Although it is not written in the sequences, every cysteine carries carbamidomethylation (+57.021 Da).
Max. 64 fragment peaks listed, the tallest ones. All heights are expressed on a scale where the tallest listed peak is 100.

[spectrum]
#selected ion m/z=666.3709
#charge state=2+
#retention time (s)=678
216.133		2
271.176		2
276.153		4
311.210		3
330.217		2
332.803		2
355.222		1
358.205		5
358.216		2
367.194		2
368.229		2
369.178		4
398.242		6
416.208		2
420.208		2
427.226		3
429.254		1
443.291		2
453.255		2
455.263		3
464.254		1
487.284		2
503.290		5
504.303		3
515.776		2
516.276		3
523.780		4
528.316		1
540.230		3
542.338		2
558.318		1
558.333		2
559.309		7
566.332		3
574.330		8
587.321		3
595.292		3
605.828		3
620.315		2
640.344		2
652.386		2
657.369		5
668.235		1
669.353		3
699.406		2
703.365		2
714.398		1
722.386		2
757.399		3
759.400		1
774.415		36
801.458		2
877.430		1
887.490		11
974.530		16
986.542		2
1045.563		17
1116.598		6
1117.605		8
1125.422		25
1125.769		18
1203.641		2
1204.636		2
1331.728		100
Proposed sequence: SKAASIAEAAREK [almost certain, 99%]
Modifications: none
Formula: C55H98N18O20
Theoretical neutral mass: 1330.7205 Da
Error: +5.1 ppm
Matched intensity: 62%
Bonds covered: 9 of 12
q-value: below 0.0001
Protein match: ATP synthase subunit b (atpF, Q57EX8)
Location: 121-133
Observed mass: 1330.727 Da
Residues whose order the peaks leave open: S1-K2, A10-R11, E12-K13
What each peak is: b2+ = 216.133, KAA internal = 271.176, y2+ = 276.153, b4+ = 358.205, b5-H2O+ = 427.226, y4+ = 503.290, b6+ = 558.318, y5+ = 574.330, prec-H2O++ = 657.369, y6+ = 703.365, y7-NH3+ = 757.399, y7+ = 774.415, y8+ = 887.490, y9+ = 974.530, y10+ = 1045.563, y11+ = 1116.598, y11+ 13C = 1117.605, prec+ = 1331.728

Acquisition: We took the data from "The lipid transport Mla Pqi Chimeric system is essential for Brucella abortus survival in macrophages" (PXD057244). The origin of the sample is Brucella abortus. Sample conditions: material: cell lysate; extract: Strep-tag affinity pull-down of MpcA (MagStrep XT beads). Protein digestion was performed with trypsin. Instrument of acquisition: timsTOF Pro.